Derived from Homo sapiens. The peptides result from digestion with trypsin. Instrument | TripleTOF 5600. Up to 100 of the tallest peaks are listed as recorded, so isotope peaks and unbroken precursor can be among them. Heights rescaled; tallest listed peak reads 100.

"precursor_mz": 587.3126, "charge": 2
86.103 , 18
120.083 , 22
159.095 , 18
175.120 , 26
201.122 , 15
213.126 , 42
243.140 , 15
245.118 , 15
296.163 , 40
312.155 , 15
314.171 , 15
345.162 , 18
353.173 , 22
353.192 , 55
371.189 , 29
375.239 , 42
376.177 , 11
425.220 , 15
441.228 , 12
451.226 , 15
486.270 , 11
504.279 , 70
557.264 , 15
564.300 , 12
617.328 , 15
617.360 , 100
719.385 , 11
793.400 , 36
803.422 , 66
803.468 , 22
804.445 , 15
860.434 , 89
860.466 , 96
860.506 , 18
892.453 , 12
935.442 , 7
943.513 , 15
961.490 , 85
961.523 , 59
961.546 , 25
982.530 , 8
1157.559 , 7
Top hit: (ac)-AVTGWLESLR
Est. probability: 99%
Modified residues: acetylation on the N-terminus | Chemical formula: C53H84N14O16 | Error: -7.1 ppm | Cleavages seen: 7 of 9 | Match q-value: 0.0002 | From protein: Protein DPCD (DPCD, Q9BVM2) | Protein positions: 2-11 | Organism: Homo sapiens
Peaks accounted for:
y1 +R	175.120
y3 +SL	375.239
y4 +E	504.279
y5 +L	617.360
y7 +GW	860.466
y8 +T	961.523
b2 +(ac)-AV	213.126
b3 +T	314.171
b4 +G	371.189
b5 +W	557.264
y4-H2O	486.270
y8-H2O	943.513
b3-H2O	296.163
VT internal	201.122
immonium W	159.095